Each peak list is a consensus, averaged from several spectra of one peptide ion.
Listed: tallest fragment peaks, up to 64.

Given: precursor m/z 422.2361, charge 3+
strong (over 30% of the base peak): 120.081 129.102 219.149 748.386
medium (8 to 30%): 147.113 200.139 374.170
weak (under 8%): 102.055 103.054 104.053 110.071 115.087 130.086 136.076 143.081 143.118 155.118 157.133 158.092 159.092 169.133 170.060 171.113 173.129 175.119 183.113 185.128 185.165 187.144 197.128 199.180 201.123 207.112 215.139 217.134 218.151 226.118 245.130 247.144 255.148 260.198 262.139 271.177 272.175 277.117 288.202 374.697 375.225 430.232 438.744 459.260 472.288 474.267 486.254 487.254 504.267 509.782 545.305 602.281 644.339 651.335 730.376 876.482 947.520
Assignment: FVAAKPFELDK (confident)
Modifications: none
Formula: C61H93N13O16
Monoisotopic mass: 1263.6863 Da
Intensity explained: 85%
Cleavages seen: 9 of 10
Protein: Trimethylamine-N-oxide reductase 1 (torA, P33225)
Species: Escherichia coli
Annotated peaks: y1 147.11; y2 262.14; y3 375.23; y4 504.27; y5 651.34; y6 748.39; y6++ 374.70; y7 876.48; y7++ 438.74; y8 947.52; y8++ 474.27; y9++ 509.78; b2 247.14; y1-H2O 129.10; y1-NH3 130.09; y4-H2O 486.25; y6-H2O 730.38; y7-NH3++ 430.23; a2 219.15; internal-AA-CO 115.09; internal-AA 143.08; internal-VA-CO 143.12; internal-VA 171.11; internal-AK 200.14; internal-PF-CO 217.13; internal-PF 245.13; internal-AAK 271.18; internal-FE 277.12; internal-PFE 374.17; internal-PFEL 487.25; internal-PFELD 602.28; E immonium 102.06; F immonium 120.08

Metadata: Species: Escherichia coli. The data were collected using HCD fragmentation.